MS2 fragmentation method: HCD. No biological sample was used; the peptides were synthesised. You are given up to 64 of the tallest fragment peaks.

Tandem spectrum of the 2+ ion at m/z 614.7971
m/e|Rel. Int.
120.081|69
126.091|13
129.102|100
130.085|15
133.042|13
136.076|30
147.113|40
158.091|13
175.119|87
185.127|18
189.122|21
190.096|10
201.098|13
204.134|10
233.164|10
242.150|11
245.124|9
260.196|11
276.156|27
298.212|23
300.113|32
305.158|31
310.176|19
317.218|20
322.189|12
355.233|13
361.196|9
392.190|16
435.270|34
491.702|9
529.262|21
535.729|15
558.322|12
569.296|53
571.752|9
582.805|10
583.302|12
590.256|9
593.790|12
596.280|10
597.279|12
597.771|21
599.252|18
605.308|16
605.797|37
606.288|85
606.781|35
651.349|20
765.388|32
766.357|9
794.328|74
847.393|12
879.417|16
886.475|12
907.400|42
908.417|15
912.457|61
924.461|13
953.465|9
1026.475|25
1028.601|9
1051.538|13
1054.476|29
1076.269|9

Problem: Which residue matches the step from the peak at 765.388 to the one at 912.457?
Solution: That is a gap of 147.069, so it matches phenylalanine (F) (residue mass 147.068).

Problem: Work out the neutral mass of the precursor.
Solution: First m/z − 1.00728, then × 2: 1227.580 Da.

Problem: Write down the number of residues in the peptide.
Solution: Number of residues: 9.

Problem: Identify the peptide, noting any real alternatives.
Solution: C[Carbamidomethyl]RFNSELFR
Estimated confidence: very strong
Alternative assignments: none found

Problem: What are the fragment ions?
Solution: y1 = 175.12, precursor-NH3++ = 606.29, b6 = 794.33, imm F = 120.08, y7 = 912.46, b7 = 907.40, precursor-H2O++ = 605.80, y3 = 435.27, b2-NH3 = 300.11, y6 = 765.39, y2-NH3 = 305.16, b8 = 1054.48, y5 = 651.35, a7 = 879.42, a1 = 133.04, y1-NH3 = 158.09, y8-NH3 = 1051.54, y2 = 322.19

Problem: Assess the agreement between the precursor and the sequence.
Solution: That is an error of -1.8 ppm, since the calculated m/z is 614.7982.

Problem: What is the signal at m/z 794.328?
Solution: m/z 794.328, ion b6, the first 6 residues (CRFNSE), charge 1+.